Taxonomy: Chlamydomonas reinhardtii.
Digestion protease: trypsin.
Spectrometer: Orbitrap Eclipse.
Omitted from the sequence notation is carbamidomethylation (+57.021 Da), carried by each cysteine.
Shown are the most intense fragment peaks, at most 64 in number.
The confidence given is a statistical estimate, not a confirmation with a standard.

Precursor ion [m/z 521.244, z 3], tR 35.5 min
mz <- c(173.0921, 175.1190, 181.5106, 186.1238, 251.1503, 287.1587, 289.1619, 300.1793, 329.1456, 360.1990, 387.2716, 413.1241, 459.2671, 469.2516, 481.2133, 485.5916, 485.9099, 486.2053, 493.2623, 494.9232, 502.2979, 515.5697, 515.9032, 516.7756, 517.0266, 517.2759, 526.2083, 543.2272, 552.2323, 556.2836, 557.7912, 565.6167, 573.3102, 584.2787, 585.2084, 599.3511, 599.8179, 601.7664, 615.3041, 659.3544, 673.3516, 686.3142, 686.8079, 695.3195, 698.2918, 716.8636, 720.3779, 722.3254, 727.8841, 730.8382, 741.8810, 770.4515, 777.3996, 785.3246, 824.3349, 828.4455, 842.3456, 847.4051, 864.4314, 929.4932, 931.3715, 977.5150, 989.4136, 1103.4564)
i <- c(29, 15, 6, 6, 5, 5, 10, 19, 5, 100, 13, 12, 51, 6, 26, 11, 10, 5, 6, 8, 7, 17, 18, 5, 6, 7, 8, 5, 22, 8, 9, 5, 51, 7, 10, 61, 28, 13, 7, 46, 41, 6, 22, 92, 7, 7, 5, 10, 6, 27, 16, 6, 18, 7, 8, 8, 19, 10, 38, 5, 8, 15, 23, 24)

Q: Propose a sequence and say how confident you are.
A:
  TACDHLSGFNVANR, 99%

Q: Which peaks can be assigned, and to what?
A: y1 at 175.12, y2 at 289.16, y3 at 360.20, y4 at 459.27, y5 at 573.31, y5++ at 287.16, y6 at 720.38, y7 at 777.40, y8 at 864.43, y9 at 977.52, y10++ at 557.79, y11++ at 615.30, y12++ at 695.32, y13++ at 730.84, b2 at 173.09, b5 at 585.21, b6 at 698.29, b7 at 785.32, b8 at 842.35, b9 at 989.41, b10 at 1103.46, b10++ at 552.23, b11++ at 601.77, y5-NH3 at 556.28, y8-NH3 at 847.41, y12-H2O++ at 686.31, y12-NH3++ at 686.81, y13-NH3++ at 722.33, b8-H2O at 824.33, b9-H2O++ at 486.21, b10-H2O++ at 543.23, precursor-NH3+++ at 515.57, internal-HL at 251.15, internal-CDH at 413.12, internal-CDHL at 526.21, precursor-NH3+++ isotope at 515.90

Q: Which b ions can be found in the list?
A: b2, b5, b6, b7, b8, b9, b10 and b11.

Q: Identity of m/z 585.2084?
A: The peak at m/z 585.2084 belongs to b5, i.e. the first 5 residues (TACDH), charge 1+.

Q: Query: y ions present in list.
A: y1, y2, y3, y4, y5, y6, y7, y8, y9, y10, y11, y12 and y13.